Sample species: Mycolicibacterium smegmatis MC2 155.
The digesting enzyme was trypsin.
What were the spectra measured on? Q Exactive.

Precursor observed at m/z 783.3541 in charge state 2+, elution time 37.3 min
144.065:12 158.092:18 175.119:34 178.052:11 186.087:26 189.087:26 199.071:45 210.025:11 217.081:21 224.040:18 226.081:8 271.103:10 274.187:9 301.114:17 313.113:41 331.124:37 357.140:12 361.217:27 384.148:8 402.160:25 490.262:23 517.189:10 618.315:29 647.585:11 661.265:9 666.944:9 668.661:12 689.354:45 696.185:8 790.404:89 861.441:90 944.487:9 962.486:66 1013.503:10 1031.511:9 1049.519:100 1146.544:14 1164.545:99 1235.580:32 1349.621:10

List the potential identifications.
- DTNADSTATAQESVR (0.99)

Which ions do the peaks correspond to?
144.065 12 ?
158.092 18 y1-NH3
175.119 34 y1
178.052 11 ?
186.087 26 NA internal
189.087 26 a2
199.071 45 b2-H2O
210.025 11 ?
217.081 21 b2
224.040 18 ?
226.081 8 ?
271.103 10 ?
274.187 9 y2
301.114 17 NAD internal
313.113 41 b3-H2O
331.124 37 b3
357.140 12 ?
361.217 27 y3
384.148 8 b4-H2O
402.160 25 b4
490.262 23 y4
517.189 10 b5
618.315 29 y5
647.585 11 ?
661.265 9 ?
666.944 9 ?
668.661 12 ?
689.354 45 y6
696.185 8 ?
790.404 89 y7
861.441 90 y8
944.487 9 y9-H2O
962.486 66 y9
1013.503 10 ?
1031.511 9 y10-H2O
1049.519 100 y10
1146.544 14 y11-H2O
1164.545 99 y11
1235.580 32 y12
1349.621 10 y13

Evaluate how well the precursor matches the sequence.
m/z (calc) = 783.3555; error = -1.8 ppm.

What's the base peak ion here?
m/z: 1049.519 | Ion: y10 | Description: the last 10 residues (STATAQESVR), charge 1+

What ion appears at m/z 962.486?
m/z 962.486 represents y9, namely the last 9 residues (TATAQESVR), charge 1+.

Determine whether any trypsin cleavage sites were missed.
Missed cleavages: none.